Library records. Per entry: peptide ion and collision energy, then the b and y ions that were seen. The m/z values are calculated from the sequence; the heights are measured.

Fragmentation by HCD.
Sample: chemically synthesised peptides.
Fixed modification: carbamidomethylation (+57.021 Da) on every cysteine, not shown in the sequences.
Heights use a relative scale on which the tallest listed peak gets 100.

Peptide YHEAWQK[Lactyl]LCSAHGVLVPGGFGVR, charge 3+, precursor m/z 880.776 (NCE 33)
175.119 -> 22 [y1]
301.130 -> 90 [b2]
430.172 -> 49 [b3]
501.209 -> 13 [b4]
592.320 -> 4 [y6]
597.841 -> 6 [y12(2+)]
687.289 -> 6 [b5]
689.373 -> 100 [y7]
788.441 -> 23 [y8]
815.347 -> 3 [b6]
901.525 -> 37 [y9]
1000.594 -> 11 [y10]
1015.463 -> 7 [b7]
1057.615 -> 54 [y11]
1128.547 -> 5 [b8]
1194.674 -> 22 [y12]
1265.711 -> 8 [y13]
1352.743 -> 8 [y14]

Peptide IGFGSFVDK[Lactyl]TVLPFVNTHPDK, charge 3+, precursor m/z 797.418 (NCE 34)
147.113 -> 4 [y1]
171.113 -> 7 [b2]
262.140 -> 4 [y2]
318.181 -> 1 [b3]
359.193 -> 22 [y3]
375.203 -> 2 [b4]
462.235 -> 3 [b5]
479.243 -> 2 [y8(2+)]
496.251 -> 9 [y4]
512.261 -> 1 [b9(2+)]
527.769 -> 19 [y9(2+)]
562.785 -> 2 [b10(2+)]
584.311 -> 4 [y10(2+)]
597.299 -> 7 [y5]
609.303 -> 3 [b6]
708.372 -> 7 [b7]
711.342 -> 14 [y6]
810.410 -> 21 [y7]
823.398 -> 5 [b8]
957.479 -> 17 [y8]
1016.531 -> 2 [b18(2+)]
1023.515 -> 4 [b9]
1054.532 -> 100 [y9]
1110.570 -> 1 [y19(2+)]
1124.562 -> 5 [b10]
1167.616 -> 22 [y10]
1223.631 -> 3 [b11]
1266.684 -> 6 [y11]
1336.715 -> 1 [b12]
1367.732 -> 6 [y12]
1567.848 -> 1 [y13]
1682.875 -> 3 [y14]
1781.943 -> 1 [y15]

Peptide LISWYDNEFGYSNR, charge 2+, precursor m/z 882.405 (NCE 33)
175.119 -> 12 [y1]
227.175 -> 40 [b2]
289.162 -> 7 [y2]
314.207 -> 21 [b3]
376.194 -> 26 [y3]
500.287 -> 2 [b4]
539.257 -> 10 [y4]
596.279 -> 44 [y5]
632.765 -> 1 [y10(2+)]
743.347 -> 50 [y6]
872.390 -> 17 [y7]
986.433 -> 61 [y8]
1101.460 -> 75 [y9]
1264.523 -> 100 [y10]
1450.602 -> 20 [y11]
1537.634 -> 66 [y12]
1650.718 -> 1 [y13]

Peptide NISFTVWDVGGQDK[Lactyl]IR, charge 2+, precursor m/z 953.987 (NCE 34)
175.119 -> 25 [y1]
228.134 -> 32 [b2]
288.203 -> 6 [y2]
315.166 -> 13 [b3]
488.319 -> 20 [y3]
563.282 -> 4 [b5]
603.346 -> 5 [y4]
662.351 -> 3 [b6]
731.405 -> 2 [y5]
788.426 -> 12 [y6]
845.448 -> 60 [y7]
944.516 -> 51 [y8]
963.457 -> 2 [b8]
1059.543 -> 48 [y9]
1062.526 -> 2 [b9]
1245.622 -> 100 [y10]
1344.691 -> 26 [y11]
1445.738 -> 31 [y12]
1592.807 -> 13 [y13]
1679.839 -> 12 [y14]

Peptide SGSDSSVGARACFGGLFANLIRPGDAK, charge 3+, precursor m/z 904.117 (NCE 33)
145.061 -> 10 [b2]
147.113 -> 30 [y1]
218.150 -> 34 [y2]
487.251 -> 47 [y5]
643.352 -> 43 [y6]
756.436 -> 18 [y7]
788.436 -> 32 [y15(2+)]
903.970 -> 100 [y17(2+)]
983.563 -> 34 [y9]
1054.600 -> 71 [y10]
1201.669 -> 58 [y11]
1314.753 -> 22 [y12]
1428.796 -> 44 [y14]
1575.864 -> 39 [y15]

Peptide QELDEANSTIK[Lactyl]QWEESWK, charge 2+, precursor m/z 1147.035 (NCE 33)
258.108 -> 80 [b2]
333.192 -> 23 [y2]
420.224 -> 29 [y3]
549.267 -> 67 [y4]
678.309 -> 62 [y5]
864.389 -> 65 [y6]
992.447 -> 43 [y7]
1192.563 -> 100 [y8]
1406.695 -> 30 [y10]

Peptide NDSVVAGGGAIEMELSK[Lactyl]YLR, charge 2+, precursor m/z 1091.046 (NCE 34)
175.119 -> 31 [y1]
230.077 -> 79 [b2]
288.203 -> 7 [y2]
317.109 -> 43 [b3]
416.178 -> 30 [b4]
451.266 -> 17 [y3]
515.246 -> 10 [b5]
586.283 -> 2 [b6]
651.382 -> 8 [y4]
738.414 -> 24 [y5]
757.348 -> 2 [b9]
828.385 -> 2 [b10]
851.499 -> 26 [y6]
941.469 -> 2 [b11]
980.541 -> 19 [y7]
1111.582 -> 39 [y8]
1240.624 -> 51 [y9]
1353.708 -> 36 [y10]
1424.745 -> 16 [y11]
1481.767 -> 25 [y12]
1538.788 -> 33 [y13]
1595.810 -> 100 [y14]
1666.847 -> 89 [y15]
1765.915 -> 44 [y16]
1864.984 -> 2 [y17]

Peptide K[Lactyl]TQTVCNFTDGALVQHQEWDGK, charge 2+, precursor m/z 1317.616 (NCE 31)
147.113 -> 13 [y1]
204.134 -> 77 [y2]
302.171 -> 45 [b2]
319.161 -> 66 [y3]
430.230 -> 100 [b3]
505.241 -> 78 [y4]
531.277 -> 55 [b4]
630.346 -> 36 [b5]
634.283 -> 53 [y5]
662.796 -> 53 [b11(2+)]
762.342 -> 59 [y6]
792.376 -> 3 [y14(2+)]
899.401 -> 95 [y7]
922.932 -> 5 [y16(2+)]
1027.459 -> 71 [y8]
1126.528 -> 57 [y9]
1152.535 -> 6 [b9]
1239.612 -> 47 [y10]
1324.584 -> 22 [b11]
1367.670 -> 85 [y12]
1482.697 -> 23 [y13]
1583.745 -> 21 [y14]
1730.813 -> 3 [y15]
1844.856 -> 9 [y16]

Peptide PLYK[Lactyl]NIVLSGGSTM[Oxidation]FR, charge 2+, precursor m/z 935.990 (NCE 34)
175.119 -> 73 [y1]
211.144 -> 100 [b2]
374.207 -> 44 [b3]
574.324 -> 55 [b4]
688.366 -> 55 [b5]
714.324 -> 12 [y6]
771.345 -> 32 [y7]
801.451 -> 39 [b6]
858.377 -> 66 [y8]
900.519 -> 22 [b7]
971.461 -> 86 [y9]
1070.530 -> 94 [y10]
1183.614 -> 36 [y11]
1297.657 -> 51 [y12]
1497.773 -> 15 [y13]
1660.836 -> 13 [y14]

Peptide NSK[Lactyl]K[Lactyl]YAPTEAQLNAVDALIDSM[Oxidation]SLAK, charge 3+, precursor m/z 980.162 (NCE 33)
147.113 -> 97 [y1]
202.082 -> 31 [b2]
218.150 -> 61 [y2]
384.184 -> 62 [y7(2+)]
402.198 -> 92 [b3]
418.266 -> 48 [y4]
565.301 -> 39 [y5]
602.314 -> 99 [b4]
765.378 -> 48 [b5]
767.360 -> 56 [y7]
836.415 -> 100 [b6]
880.444 -> 93 [y8]
880.447 -> 93 [b15(2+)]
1179.593 -> 72 [y11]
1759.886 -> 41 [b15]

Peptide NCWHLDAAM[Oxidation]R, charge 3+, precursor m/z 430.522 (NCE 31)
175.119 -> 100 [y1]
197.099 -> 4 [y3(2+)]
232.618 -> 8 [y4(2+)]
290.131 -> 1 [y5(2+)]
322.154 -> 29 [y2]
346.673 -> 3 [y6(2+)]
393.191 -> 40 [y3]
415.203 -> 34 [y7(2+)]
464.229 -> 27 [y4]
508.243 -> 13 [y8(2+)]
579.255 -> 26 [y5]
692.340 -> 26 [y6]
829.398 -> 5 [y7]
897.367 -> 1 [b7]

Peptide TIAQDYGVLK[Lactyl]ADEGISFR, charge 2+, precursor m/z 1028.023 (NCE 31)
175.119 -> 52 [y1]
215.139 -> 69 [b2]
286.176 -> 36 [b3]
322.187 -> 11 [y2]
409.219 -> 62 [y3]
414.235 -> 15 [b4]
522.303 -> 13 [y4]
529.262 -> 28 [b5]
579.325 -> 35 [y5]
604.320 -> 1 [y10(2+)]
682.364 -> 2 [y12(2+)]
692.325 -> 6 [b6]
708.367 -> 38 [y6]
749.346 -> 17 [b7]
763.896 -> 3 [y13(2+)]
767.375 -> 9 [b14(2+)]
821.410 -> 7 [y14(2+)]
823.394 -> 40 [y7]
848.415 -> 14 [b8]
867.433 -> 3 [b16(2+)]
885.439 -> 3 [y15(2+)]
894.432 -> 98 [y8]
920.957 -> 3 [y16(2+)]
961.499 -> 2 [b9]
1094.548 -> 100 [y9]
1161.615 -> 3 [b10]
1207.632 -> 95 [y10]
1306.700 -> 20 [y11]
1363.722 -> 63 [y12]
1476.722 -> 1 [b13]
1526.785 -> 33 [y13]
1641.812 -> 35 [y14]
1769.870 -> 5 [y15]
1840.908 -> 2 [y16]

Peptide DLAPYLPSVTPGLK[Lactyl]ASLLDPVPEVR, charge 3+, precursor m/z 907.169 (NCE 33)
175.119 -> 6 [y1]
229.118 -> 15 [b2]
250.645 -> 1 [y4(2+)]
274.187 -> 12 [y2]
300.155 -> 5 [b3]
348.706 -> 1 [y6(2+)]
397.208 -> 3 [b4]
403.230 -> 1 [y3]
500.283 -> 23 [y4]
560.271 -> 5 [b5]
599.351 -> 1 [y5]
673.356 -> 9 [b6]
696.404 -> 100 [y6]
698.396 -> 6 [y12(2+)]
770.408 -> 1 [b7]
811.431 -> 22 [y7]
831.975 -> 4 [y15(2+)]
882.499 -> 1 [y16(2+)]
924.515 -> 19 [y8]
956.509 -> 1 [b9]
975.549 -> 1 [y18(2+)]
1024.075 -> 1 [y19(2+)]
1037.599 -> 5 [y9]
1057.556 -> 1 [b10]
1124.631 -> 13 [y10]
1195.668 -> 12 [y11]
1324.715 -> 1 [b13]
1395.784 -> 4 [y12]
1508.868 -> 1 [y13]
1565.890 -> 1 [y14]
1662.943 -> 6 [y15]
1763.990 -> 1 [y16]